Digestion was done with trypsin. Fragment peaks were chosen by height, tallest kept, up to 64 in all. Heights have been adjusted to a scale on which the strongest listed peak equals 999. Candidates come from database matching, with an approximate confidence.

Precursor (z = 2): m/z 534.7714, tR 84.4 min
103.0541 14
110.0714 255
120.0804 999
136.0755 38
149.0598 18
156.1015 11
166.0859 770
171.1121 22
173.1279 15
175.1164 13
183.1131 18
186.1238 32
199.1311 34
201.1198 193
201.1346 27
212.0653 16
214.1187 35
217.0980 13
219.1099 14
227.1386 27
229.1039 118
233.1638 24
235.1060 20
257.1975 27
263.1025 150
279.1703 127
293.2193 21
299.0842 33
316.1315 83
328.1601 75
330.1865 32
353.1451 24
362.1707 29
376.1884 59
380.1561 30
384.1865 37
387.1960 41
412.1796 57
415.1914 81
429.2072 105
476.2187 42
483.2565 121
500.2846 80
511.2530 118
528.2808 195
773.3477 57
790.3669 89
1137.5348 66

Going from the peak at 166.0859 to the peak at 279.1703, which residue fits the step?
A gap of 113.0844 fits leucine or isoleucine (L/I), residue mass 113.0841.

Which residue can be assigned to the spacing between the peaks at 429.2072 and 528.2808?
A gap of 99.0736 fits valine (V), residue mass 99.0684.

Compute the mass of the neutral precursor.
Take the m/z, subtract 1.00728, multiply what remains by 2, and you get 1067.528 Da.

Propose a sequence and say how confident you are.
{"LSNNVFDLF": 0.99}

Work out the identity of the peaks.
120.08 = immonium F | 166.09 = y1 | 173.13 = a2 | 183.11 = b2-H2O | 186.12 = internal NV-CO | 201.12 = b2 | 214.12 = internal NV | 235.11 = internal FD-CO | 263.10 = internal FD | 279.17 = y2 | 328.16 = internal NNV | 362.17 = internal VFD | 376.19 = y3-H2O | 412.18 = b4-NH3 | 415.19 = internal SNNV | 429.21 = b4 | 500.28 = a5 | 511.25 = b5-NH3 | 528.28 = b5 | 773.35 = b7-NH3 | 790.37 = b7